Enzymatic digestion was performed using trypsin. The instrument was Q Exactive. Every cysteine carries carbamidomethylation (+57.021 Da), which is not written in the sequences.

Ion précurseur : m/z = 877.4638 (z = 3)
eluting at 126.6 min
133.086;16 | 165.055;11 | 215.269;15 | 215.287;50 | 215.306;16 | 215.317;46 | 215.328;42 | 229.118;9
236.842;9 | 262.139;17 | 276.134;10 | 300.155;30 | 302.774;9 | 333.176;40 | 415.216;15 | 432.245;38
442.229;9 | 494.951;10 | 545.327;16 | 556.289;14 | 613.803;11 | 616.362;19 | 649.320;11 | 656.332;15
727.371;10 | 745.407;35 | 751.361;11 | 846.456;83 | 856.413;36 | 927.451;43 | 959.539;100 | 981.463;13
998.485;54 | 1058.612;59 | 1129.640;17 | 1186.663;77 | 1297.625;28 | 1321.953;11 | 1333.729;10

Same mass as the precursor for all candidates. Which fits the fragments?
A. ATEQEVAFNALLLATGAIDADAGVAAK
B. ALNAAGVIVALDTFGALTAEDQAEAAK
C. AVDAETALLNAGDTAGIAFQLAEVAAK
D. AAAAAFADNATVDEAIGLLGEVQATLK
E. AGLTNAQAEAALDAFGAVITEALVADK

E, AGLTNAQAEAALDAFGAVITEALVADK. Matches (b and y ions) = 0 for A, 0 for B, 0 for C, 0 for D and 18 for E.

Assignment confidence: 99%
Peak identities: 229.118 is internal LD, 262.139 is y2, 276.134 is internal AFG, 300.155 is internal ALD, 333.176 is y3, 415.216 is y4-NH3, 432.245 is y4, 545.327 is y5, 616.362 is y6, 656.332 is b7, 727.371 is b8, 745.407 is y7, 846.456 is y8, 856.413 is b9, 927.451 is b10, 959.539 is y9, 981.463 is b11-NH3, 998.485 is b11, 1058.612 is y10, 1129.640 is y11, 1186.663 is y12, 1297.625 is b14, 1333.729 is y13